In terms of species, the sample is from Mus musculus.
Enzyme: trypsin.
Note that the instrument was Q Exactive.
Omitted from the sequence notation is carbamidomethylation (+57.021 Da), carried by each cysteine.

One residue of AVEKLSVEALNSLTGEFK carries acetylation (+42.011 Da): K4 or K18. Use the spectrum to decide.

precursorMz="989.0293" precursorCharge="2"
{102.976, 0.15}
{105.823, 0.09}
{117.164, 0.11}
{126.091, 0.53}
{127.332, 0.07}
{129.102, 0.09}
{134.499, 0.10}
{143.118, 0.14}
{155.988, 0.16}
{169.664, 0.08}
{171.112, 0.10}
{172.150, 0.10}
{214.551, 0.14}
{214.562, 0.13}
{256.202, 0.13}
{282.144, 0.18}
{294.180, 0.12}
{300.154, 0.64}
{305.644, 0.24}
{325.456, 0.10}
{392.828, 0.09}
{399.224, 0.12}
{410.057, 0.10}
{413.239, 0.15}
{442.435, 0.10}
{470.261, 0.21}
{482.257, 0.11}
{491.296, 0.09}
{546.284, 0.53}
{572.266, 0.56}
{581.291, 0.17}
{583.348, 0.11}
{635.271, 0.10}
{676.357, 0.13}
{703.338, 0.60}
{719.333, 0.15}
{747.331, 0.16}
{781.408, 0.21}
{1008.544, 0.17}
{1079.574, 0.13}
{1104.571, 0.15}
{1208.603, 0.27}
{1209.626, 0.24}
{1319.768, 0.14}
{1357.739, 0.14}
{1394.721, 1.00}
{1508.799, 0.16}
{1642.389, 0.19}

K4 accounts for y7 at 781.408, y11 at 1208.603 and y13 at 1394.721, which K18 cannot do. The location is K4: AVEK[+42.0106]LSVEALNSLTGEFK.

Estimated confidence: secure, 99%
Assigned peaks:
| m/z | ion |
|---|---|
| 294.180 | y2 +FK |
| 581.291 | y5 +TGE |
| 781.408 | y7 +SL |
| 1008.544 | y9 +LN |
| 1079.574 | y10 +A |
| 1208.603 | y11 +E |
| 1394.721 | y13 +SV |
| 171.112 | b2 +AV |
| 300.154 | b3 +E |
| 470.261 | b4 +K[+42.0106] |
| 583.348 | b5 +L |
| 129.102 | y1-H2O |
| 676.357 | y6-H2O |
| 282.144 | b3-H2O |
| 143.118 | a2 |
| 399.224 | internal VEK[+42.0106] |
| 413.239 | internal EK[+42.0106]L |
| 126.091 | imm K(ac)-NH3 |